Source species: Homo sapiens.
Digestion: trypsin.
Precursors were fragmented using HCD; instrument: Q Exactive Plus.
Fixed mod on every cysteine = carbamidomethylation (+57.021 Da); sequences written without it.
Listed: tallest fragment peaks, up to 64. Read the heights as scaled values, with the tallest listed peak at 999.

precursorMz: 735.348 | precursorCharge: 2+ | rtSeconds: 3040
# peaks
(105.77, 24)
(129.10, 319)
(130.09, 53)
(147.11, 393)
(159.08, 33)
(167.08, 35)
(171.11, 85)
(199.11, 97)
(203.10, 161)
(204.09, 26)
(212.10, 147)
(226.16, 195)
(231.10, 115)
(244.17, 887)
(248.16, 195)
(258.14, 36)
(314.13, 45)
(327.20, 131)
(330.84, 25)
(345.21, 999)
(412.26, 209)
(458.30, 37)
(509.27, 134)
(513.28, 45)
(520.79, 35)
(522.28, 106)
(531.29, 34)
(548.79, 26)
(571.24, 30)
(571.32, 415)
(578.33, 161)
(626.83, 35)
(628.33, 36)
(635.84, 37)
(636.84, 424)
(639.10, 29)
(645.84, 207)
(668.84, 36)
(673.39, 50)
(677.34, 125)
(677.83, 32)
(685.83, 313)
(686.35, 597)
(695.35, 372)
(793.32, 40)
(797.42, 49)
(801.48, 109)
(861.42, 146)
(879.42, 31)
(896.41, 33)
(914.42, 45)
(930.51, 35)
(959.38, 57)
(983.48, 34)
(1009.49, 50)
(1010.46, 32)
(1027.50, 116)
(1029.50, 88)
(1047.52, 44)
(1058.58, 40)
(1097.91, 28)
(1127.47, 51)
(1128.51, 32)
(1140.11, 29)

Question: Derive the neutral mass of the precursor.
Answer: Take the m/z, subtract 1.00728, multiply what remains by 2, and you get 1468.681 Da.

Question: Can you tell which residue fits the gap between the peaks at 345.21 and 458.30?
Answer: The residue mass of leucine or isoleucine (L/I) is 113.08, which matches the gap of 113.09.

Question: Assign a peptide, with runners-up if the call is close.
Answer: TET[Phospho]QEKNTLPTK
Conf.: very high, 99%

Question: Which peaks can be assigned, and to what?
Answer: [(129.10, "y1-H2O"), (130.09, "y1-NH3"), (147.11, "y1"), (171.11, "int(PT-CO)"), (199.11, "int(PT)"), (203.10, "a2"), (231.10, "b2"), (248.16, "y2"), (258.14, "int(EK)"), (314.13, "b3-H3PO4"), (327.20, "y3-H2O"), (345.21, "y3"), (458.30, "y4"), (520.79, "y9-H2O²⁺"), (571.24, "b5-H3PO4"), (571.32, "y10-H3PO4²⁺"), (635.84, "y11-H3PO4²⁺"), (673.39, "y6"), (686.35, "parent-H3PO4²⁺"), (801.48, "y7"), (914.42, "b8-H3PO4"), (930.51, "y8"), (1027.50, "b9-H3PO4"), (1058.58, "y9")]